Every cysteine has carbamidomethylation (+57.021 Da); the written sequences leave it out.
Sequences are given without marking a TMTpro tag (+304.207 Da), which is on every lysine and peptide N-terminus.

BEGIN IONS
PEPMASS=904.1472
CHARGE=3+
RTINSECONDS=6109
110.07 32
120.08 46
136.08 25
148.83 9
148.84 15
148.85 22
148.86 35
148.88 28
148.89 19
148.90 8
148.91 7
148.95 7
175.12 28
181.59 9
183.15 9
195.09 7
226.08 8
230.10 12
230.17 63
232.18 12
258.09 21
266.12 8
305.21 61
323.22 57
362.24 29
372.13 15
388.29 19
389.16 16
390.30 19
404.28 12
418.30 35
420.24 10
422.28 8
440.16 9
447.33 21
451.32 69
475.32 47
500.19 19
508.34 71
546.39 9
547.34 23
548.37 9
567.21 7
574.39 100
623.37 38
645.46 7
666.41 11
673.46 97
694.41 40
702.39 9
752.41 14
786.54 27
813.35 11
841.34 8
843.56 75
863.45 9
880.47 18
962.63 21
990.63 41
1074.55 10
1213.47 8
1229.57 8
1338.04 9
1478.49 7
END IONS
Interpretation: GLVVLGFPCNQFGHQEN[Deamidated]GK
Estimated probability: 0.99
PTMs: deamidation on N17
Calculated mass: 2709.4194 Da
Error: +0.1 ppm
Matched intensity: 59%
Bond coverage: 13 of 18
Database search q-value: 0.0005
Protein: Glutathione peroxidase 1 (Gpx1, P11352)
Residues: 68-86
Precursor neutral mass: 2709.420 Da
Order not fixed by the main ion series: P8-F12, G13-H14
Labelled peaks: 574.39 is b3 | 673.46 is b4 | 843.56 is b6 | 508.34 is y2 | 451.32 is y1 | 305.21 is whole tag | 475.32 is b2 | 120.08 is Imm-F | 990.63 is b7 | 623.37 is y3 | 110.07 is Imm-H | 362.24 is b1 | 786.54 is b5 | 447.33 is a2 | 962.63 is a7 | 258.09 is PC internal | 500.19 is PCNQ internal | 880.47 is y5 | 372.13 is PCN internal | 752.41 is y4 | 230.10 is PC-CO internal | 1074.55 is y7 | 546.39 is a3 | 863.45 is y5-NH3 | 266.12 is HQ internal | 195.09 is GH internal | 645.46 is a4

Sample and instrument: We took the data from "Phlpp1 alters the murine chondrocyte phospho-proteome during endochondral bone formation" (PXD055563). Organism of origin: Mus musculus. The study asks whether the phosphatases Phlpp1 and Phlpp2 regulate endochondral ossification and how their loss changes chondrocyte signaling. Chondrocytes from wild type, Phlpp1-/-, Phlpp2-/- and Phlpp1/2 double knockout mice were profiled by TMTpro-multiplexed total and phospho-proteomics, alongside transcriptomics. The digestion used trypsin. Instrument of acquisition: Orbitrap Fusion Lumos.